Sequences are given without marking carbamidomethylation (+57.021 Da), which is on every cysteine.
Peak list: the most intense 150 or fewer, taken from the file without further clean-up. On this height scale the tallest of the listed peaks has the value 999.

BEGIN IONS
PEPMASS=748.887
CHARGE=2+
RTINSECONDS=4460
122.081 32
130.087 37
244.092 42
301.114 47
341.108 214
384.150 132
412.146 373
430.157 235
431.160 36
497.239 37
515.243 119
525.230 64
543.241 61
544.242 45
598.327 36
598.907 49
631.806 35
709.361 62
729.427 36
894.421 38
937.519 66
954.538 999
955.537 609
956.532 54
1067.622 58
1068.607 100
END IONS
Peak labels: 130.087: y1-NH3; 244.092: internal-DGA; 301.114: internal-GDGA; 341.108: b4-H2O; 412.146: b5-H2O; 430.157: b5; 431.160: b5+i; 515.243: a6; 525.230: b6-H2O; 543.241: b6; 544.242: b6+i; 709.361: internal-PQQNQL; 729.427: y6; 937.519: y8-NH3; 954.538: y8; 955.537: y8+i; 956.532: y8+2i; 1067.622: y9
Proposed peptides:
#1 EGDGAIPQQNQLVK - 0.60
Precursor neutral mass: 1495.759 Da

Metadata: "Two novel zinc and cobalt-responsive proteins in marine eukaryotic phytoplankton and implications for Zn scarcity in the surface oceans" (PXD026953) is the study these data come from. enzyme=trypsin. The instrument used was Q Exactive.